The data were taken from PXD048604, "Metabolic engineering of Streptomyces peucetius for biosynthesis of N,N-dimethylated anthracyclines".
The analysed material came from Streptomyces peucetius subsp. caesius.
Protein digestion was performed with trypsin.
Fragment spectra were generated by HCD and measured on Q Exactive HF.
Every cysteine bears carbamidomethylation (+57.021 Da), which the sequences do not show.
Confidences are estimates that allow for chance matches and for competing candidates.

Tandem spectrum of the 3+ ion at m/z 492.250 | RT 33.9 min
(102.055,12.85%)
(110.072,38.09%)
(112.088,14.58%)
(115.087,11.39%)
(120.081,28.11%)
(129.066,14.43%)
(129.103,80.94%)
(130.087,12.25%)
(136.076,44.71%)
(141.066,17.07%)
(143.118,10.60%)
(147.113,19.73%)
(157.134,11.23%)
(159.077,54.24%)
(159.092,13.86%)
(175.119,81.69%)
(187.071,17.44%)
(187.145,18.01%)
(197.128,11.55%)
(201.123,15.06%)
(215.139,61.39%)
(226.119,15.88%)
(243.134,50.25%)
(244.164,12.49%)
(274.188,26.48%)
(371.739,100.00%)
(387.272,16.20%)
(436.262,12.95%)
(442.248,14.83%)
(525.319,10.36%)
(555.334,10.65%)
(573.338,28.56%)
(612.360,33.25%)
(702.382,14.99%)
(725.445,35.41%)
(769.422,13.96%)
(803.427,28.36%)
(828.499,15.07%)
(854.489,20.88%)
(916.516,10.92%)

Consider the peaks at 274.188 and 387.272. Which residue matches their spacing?
A gap of 113.084 fits leucine or isoleucine (L/I), residue mass 113.084.

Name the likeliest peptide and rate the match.
DAEDKLTEGELVR (confidence 0.99)

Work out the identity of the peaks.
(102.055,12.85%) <imm(E)>
(110.072,38.09%) <none>
(112.088,14.58%) <imm(R-NH3)>
(115.087,11.39%) <none>
(120.081,28.11%) <none>
(129.066,14.43%) <none>
(129.103,80.94%) <none>
(130.087,12.25%) <none>
(136.076,44.71%) <none>
(141.066,17.07%) <none>
(143.118,10.60%) <none>
(147.113,19.73%) <none>
(157.134,11.23%) <none>
(159.077,54.24%) <a2+>
(159.092,13.86%) <none>
(175.119,81.69%) <y1+>
(187.071,17.44%) <b2+>
(187.145,18.01%) <none>
(197.128,11.55%) <none>
(201.123,15.06%) <none>
(215.139,61.39%) <none>
(226.119,15.88%) <none>
(243.134,50.25%) <none>
(244.164,12.49%) <none>
(274.188,26.48%) <y2+>
(371.739,100.00%) <none>
(387.272,16.20%) <y3+>
(436.262,12.95%) <none>
(442.248,14.83%) <none>
(525.319,10.36%) <none>
(555.334,10.65%) <none>
(573.338,28.56%) <y5+>
(612.360,33.25%) <none>
(702.382,14.99%) <y6+>
(725.445,35.41%) <none>
(769.422,13.96%) <none>
(803.427,28.36%) <y7+>
(828.499,15.07%) <none>
(854.489,20.88%) <none>
(916.516,10.92%) <y8+>

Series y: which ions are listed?
y1, y2, y3, y5, y6, y7 and y8.